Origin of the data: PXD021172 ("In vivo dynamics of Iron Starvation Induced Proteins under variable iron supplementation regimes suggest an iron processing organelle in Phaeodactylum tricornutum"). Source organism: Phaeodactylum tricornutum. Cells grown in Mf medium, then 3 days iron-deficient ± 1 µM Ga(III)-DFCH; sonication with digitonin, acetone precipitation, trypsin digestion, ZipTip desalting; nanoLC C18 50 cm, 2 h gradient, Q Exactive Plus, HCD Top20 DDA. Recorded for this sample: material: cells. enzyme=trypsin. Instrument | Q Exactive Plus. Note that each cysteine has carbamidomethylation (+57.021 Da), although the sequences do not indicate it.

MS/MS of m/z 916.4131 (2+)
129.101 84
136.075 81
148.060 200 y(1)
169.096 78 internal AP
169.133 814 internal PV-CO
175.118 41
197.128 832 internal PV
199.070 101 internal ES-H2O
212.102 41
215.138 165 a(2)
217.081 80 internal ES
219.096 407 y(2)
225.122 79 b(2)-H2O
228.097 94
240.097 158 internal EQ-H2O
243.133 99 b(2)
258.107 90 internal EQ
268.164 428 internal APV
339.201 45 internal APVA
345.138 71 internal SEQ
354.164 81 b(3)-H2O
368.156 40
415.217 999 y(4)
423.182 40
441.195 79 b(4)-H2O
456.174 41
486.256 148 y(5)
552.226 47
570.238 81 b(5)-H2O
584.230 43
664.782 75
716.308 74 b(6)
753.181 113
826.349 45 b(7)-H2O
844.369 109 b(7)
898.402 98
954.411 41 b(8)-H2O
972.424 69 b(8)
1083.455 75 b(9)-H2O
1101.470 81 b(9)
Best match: ELESEQQQESGTAPVAE (prob. 0.99)
Modified residues: none
Theoretical neutral mass: 1830.8119 Da
Error: -0.2 ppm
Explained intensity: 87%
Backbone bonds with an ion: 9 of 16
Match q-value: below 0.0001
Protein match: Proteasome subunit alpha type (PHATRDRAFT_19004, B7FU90)
Residues: 234-250
Protein's organism: Phaeodactylum tricornutum
Neutral mass: 1830.812 Da
Residues the ladder does not order: E1-L2, E3-Q6, S10-T12, P14-V15